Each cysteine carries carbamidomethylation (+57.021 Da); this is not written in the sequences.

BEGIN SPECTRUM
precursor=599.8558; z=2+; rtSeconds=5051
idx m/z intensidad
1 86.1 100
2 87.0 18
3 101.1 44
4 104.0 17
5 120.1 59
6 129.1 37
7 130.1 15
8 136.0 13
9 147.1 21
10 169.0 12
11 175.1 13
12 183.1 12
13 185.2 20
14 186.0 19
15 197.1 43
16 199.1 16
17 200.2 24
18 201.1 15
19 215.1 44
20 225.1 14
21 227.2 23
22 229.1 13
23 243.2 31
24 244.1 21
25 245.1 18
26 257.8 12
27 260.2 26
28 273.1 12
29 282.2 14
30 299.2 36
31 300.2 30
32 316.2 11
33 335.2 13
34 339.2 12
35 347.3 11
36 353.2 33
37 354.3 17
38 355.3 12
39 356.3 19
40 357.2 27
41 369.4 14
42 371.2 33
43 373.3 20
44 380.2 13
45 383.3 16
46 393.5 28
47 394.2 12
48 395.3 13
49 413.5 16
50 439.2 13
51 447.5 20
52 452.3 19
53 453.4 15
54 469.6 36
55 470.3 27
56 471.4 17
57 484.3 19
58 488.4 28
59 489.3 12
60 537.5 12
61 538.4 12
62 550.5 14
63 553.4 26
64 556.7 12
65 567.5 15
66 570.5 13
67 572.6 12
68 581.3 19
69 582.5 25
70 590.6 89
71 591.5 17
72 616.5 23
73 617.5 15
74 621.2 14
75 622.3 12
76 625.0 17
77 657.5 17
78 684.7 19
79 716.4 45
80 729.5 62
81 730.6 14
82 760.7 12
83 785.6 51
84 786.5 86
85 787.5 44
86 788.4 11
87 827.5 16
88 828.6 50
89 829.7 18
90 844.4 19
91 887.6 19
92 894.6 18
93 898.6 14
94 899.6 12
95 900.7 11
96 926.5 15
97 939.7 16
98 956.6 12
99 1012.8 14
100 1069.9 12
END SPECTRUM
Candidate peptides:
* EIQVLQDLLK (prob. 0.99)
Mods: none
Monoisotopic mass: 1197.6969 Da
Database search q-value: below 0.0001
Measured neutral mass: 1197.697 Da
Peak assignments: 86.1 is imm(L/I), 129.1 is y1-H2O, 147.1 is y1, 215.1 is a2, 225.1 is b2-H2O, 243.2 is b2, 260.2 is y2, 353.2 is b3-H2O, 356.3 is y3-NH3 or y6-H2O^2+, 371.2 is b3, 373.3 is y3, 452.3 is b4-H2O, 470.3 is b4, 488.4 is y4, 489.3 is y4 M+1, 590.6 is parent-H2O^2+, 616.5 is y5, 729.5 is y6, 730.6 is y6 M+1, 828.6 is y7, 829.7 is y7 M+1, 956.6 is y8

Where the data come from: The sample analysed here came from Toxoplasma gondii. Proteins were cut into peptides with trypsin. The instrument was Orbitrap Eclipse. Fragments were measured at unit resolution, so match them within 0.5 m/z.